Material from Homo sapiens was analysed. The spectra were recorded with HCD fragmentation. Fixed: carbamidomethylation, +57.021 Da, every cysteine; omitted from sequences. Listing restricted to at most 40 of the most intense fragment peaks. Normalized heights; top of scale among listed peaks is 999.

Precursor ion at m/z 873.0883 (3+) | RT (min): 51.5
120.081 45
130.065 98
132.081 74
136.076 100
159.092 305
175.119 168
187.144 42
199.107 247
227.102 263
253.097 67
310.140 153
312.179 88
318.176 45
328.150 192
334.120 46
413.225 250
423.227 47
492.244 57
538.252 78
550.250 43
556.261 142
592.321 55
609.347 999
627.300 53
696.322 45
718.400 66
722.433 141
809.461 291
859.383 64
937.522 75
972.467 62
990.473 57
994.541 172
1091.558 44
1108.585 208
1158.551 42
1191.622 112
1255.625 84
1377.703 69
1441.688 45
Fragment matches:
y5 609.347
imm W 159.092
y7 809.461
b2 227.102
y3 413.225
a2 199.107
y10 1108.585
b3 328.150
y9 994.541
y1 175.119
b3-H2O 310.140
b5 556.261
y6 722.433
y11-CH4SO 1191.622
imm Y 136.076
y2 312.179
y11 1255.625
b5-H2O 538.252
y8 937.522
y12-CH4SO 1377.703
b8-H2O 859.383
b9-H2O 972.467
b9 990.473
y5-NH3 592.321
b6 627.300
b4-H2O 423.227
internal WM[Oxidation] 334.120
b7-H2O 696.322
y12 1441.688
y10-NH3 1091.558
b10-H2O 1158.551
Ranking:
  PETLDASYLWWM[Oxidation]NGQSLPVTHR (prob. 99%)
Precursor mass error: -0.0 ppm
Share of listed intensity explained: 90%
Protein's organism: Homo sapiens
Observed mass: 2616.243 Da
Stretches of unproven order: P1-E2, L4-D5, S7-L9, P18-V19